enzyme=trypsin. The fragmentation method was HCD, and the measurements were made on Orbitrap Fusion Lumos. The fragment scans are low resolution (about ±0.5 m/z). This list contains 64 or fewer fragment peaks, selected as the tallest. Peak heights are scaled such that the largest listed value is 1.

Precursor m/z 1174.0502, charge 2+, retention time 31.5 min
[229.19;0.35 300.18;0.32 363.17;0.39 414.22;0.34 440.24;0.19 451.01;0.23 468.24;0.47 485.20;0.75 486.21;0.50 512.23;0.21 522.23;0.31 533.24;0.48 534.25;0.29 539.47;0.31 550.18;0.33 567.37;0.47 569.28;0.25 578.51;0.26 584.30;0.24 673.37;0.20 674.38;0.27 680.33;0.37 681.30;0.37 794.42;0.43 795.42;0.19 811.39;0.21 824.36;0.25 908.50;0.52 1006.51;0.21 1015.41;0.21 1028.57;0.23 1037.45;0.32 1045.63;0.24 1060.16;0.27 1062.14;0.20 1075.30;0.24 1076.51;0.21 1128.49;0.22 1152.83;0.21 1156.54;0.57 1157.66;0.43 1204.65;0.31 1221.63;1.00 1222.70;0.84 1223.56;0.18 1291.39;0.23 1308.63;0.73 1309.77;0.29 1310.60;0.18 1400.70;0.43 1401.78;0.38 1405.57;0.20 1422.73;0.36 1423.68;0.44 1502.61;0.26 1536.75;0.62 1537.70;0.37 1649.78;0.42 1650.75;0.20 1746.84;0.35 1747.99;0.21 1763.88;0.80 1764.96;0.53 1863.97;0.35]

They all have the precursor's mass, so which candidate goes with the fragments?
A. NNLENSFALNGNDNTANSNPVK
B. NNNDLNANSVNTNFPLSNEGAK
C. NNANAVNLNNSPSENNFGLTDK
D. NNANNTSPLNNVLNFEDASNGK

C fits best.

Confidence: 99%
Interpreted peaks: y11 at 1221.63, y11 isotope at 1222.70, y16 at 1763.88, b5 at 485.20, y12 at 1308.63, y14 at 1536.75, y16 isotope at 1764.96, y8 at 908.50, y5 at 533.24, b5-NH3 at 468.24, b6-NH3 at 567.37, y7 at 794.42, y15 at 1649.78, y3 at 363.17, y6 at 680.33, y14 isotope at 1537.70, y13 at 1422.73, b2 at 229.19, b4 at 414.22, b3 at 300.18, y9 at 1037.45, y12 isotope at 1309.77, y20++ at 1060.16, b6 at 584.30, b8 at 811.39, y13-NH3 at 1405.57, y7 isotope at 795.42